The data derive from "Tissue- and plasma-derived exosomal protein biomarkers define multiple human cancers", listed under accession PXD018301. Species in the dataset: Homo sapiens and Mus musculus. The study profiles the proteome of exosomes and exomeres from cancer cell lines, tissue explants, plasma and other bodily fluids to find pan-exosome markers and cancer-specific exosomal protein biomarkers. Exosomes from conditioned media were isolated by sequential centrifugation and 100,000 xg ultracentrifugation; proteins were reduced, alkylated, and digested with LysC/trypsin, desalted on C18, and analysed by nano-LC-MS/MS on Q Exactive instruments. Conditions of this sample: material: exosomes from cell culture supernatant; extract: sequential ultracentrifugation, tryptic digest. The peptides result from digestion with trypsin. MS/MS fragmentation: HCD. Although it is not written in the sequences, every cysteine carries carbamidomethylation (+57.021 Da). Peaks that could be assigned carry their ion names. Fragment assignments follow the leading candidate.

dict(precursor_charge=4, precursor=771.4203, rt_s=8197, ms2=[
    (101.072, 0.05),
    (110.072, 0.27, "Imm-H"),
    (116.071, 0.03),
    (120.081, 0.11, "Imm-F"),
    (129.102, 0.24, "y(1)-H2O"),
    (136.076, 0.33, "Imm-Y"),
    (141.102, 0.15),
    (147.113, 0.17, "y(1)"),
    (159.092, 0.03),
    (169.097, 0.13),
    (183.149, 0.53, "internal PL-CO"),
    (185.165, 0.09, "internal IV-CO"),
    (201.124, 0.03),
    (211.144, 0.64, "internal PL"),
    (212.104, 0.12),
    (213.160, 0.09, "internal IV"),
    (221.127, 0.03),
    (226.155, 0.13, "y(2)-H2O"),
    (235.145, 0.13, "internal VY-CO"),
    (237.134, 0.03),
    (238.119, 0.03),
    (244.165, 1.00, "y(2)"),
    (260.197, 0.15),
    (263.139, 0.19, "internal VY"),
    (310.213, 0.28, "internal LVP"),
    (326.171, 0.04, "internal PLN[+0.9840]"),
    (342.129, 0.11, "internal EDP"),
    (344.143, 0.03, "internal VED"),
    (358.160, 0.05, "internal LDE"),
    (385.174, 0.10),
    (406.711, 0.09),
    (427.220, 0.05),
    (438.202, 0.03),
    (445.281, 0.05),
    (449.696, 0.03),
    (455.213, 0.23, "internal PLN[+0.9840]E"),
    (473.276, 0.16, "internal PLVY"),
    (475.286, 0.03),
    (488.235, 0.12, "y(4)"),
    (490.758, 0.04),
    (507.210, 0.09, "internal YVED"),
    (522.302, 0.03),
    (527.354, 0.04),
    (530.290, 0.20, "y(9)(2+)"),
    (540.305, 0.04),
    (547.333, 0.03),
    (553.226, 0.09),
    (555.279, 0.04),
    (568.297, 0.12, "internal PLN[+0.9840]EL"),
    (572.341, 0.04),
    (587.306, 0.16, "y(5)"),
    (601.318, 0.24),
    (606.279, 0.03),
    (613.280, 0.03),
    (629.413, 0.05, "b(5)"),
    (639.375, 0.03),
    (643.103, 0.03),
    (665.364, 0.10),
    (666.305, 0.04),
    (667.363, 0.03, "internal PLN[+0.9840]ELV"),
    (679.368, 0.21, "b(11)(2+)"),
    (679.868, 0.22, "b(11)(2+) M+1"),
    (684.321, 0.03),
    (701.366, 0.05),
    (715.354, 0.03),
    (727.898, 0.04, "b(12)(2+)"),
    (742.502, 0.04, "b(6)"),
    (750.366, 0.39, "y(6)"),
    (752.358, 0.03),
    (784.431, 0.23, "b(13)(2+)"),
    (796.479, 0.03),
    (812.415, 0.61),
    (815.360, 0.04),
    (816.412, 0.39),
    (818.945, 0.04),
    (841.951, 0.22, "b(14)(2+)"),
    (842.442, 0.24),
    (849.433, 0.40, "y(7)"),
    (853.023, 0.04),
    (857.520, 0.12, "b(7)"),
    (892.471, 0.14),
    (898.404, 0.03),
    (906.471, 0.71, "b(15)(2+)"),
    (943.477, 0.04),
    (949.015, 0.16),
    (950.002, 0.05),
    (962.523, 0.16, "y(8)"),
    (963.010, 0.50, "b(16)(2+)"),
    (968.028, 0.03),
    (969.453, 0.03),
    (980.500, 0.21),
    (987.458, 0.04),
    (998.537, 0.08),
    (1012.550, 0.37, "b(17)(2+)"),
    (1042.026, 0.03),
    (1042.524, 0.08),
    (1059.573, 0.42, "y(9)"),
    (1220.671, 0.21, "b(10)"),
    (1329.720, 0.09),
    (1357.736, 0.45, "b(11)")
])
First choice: FRIVLLDESFHPLN[+0.9840]ELVPLVYVEDPK [98%]
Modified residues: deamidation on N14
Chemical formula: C146H224N32O41
Cleavages seen: 18 of 25
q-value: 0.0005
Protein match: Alpha-2-macroglobulin (A2M, Q7SIH1)
Residues: 146-171
Protein's organism: Bos taurus
Neutral mass: 3081.652 Da